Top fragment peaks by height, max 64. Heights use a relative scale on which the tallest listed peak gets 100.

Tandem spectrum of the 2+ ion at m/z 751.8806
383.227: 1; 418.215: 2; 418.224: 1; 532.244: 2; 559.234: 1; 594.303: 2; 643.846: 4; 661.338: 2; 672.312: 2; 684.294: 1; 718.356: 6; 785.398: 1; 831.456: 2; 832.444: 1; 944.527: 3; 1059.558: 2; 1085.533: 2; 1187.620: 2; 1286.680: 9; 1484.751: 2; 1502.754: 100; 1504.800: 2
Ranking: {"TDVQDIIGKDWGR": "very strong, 99%"}
PTMs: none | Source protein: TonB-dependent receptor (CC_3013, Q9A430) | Position in protein: 943-955 | Measured neutral mass: 1501.747 Da
Peak identities: y3 418.22, y5 661.34, y6 718.36, y7 831.46, y8 944.53, y9 1059.56, y10 1187.62, y10++ 594.30, y11 1286.68, y11++ 643.85, b5 559.23, b6 672.31, b7 785.40, b10 1085.53, parent 1502.75

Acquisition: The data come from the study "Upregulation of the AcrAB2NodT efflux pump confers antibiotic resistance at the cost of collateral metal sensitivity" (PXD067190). The material is from Caulobacter vibrioides. Sample conditions: material: whole cells (total protein fraction). Protease: trypsin. Which instrument? timsTOF Pro.